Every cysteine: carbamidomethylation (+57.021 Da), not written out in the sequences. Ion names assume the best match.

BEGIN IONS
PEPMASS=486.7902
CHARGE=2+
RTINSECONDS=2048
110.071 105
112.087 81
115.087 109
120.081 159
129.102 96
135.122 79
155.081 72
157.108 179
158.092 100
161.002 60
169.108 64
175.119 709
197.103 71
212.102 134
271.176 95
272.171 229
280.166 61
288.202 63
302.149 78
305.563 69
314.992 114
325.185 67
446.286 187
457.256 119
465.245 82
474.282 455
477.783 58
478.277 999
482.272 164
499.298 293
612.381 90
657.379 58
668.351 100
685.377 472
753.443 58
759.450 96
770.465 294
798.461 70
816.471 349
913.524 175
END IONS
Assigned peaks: 175.12 -> y1+ +R, 288.20 -> y2+ +I, 499.30 -> y4+ +PN, 612.38 -> y5+ +I, 759.45 -> y6+ +F, 816.47 -> y7+ +G, 474.28 -> b4+, 685.38 -> b6+ +PN, 798.46 -> b7+ +I, 157.11 -> y1-H2O+, 158.09 -> y1-NH3+, 271.18 -> y2-NH3+, 482.27 -> y4-NH3+, 197.10 -> b2-NH3+, 457.26 -> b4-NH3+, 668.35 -> b6-NH3+, 446.29 -> a4+, 657.38 -> a6+, 770.47 -> a7+, 477.78 -> prec-H2O++, 478.28 -> prec-NH3++, 212.10 -> int(PN), 325.19 -> int(IPN), 112.09 -> imm R-NH3, 120.08 -> imm F
Proposed sequence: RGFIPNIR
Posterior probability: 0.99
Not ruled out: none in contention
Error: -0.7 ppm | Residues the ladder does not order: P5-N6

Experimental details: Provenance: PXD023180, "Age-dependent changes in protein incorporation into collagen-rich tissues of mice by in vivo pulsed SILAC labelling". Organism(s): Mus musculus. The sample: treatment: pulsed SILAC heavy lysine diet. The enzyme used for digestion was trypsin. Precursors were fragmented using HCD.